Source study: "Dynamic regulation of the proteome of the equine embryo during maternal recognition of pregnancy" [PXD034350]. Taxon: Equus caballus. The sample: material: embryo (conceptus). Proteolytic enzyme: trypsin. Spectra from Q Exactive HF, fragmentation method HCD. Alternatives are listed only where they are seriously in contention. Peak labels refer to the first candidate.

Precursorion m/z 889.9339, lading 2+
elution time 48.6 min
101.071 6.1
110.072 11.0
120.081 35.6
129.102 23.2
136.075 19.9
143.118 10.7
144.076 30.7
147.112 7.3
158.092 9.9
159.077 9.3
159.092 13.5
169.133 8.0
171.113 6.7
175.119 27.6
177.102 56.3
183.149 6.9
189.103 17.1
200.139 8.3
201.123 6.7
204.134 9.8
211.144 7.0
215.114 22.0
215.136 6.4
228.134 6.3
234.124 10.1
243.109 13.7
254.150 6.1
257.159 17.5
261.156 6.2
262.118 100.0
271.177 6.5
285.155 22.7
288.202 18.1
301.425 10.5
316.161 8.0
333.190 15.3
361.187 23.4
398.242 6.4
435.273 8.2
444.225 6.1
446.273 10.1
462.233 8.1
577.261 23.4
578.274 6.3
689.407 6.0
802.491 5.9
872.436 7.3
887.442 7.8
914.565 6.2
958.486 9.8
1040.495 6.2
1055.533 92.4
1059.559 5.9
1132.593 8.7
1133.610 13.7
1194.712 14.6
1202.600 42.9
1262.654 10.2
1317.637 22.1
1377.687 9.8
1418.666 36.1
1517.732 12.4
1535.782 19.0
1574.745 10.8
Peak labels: b2 262.12 | y8 1055.53 | a1 177.10 | y9 1202.60 | y11 1418.67 | F immonium 120.08 | y1 175.12 | b3 361.19 | b5 577.26 | y10 1317.64 | Y immonium 136.08 | a3 333.19 | y12 1517.73 | y13 1574.75 | a2 234.12 | y1-NH3 158.09 | y7 958.49 | y3 435.27 | b4 462.23 | internal-VT 201.12 | b4-H2O 444.23
Shortlist:
#1 [Carbamidomethyl]-FGVTDFPSC[Carbamidomethyl]YLLFR, strong
PTMs: carbamidomethylation on the N-terminus and carbamidomethylation on C9; Monoisotopic mass: 1777.8498 Da; Error: +1.9 ppm; Matched intensity: 55%; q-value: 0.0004; Organism: Equus caballus; Neutral mass: 1777.853 Da; Order taken from the database: S8-L11, L12-F13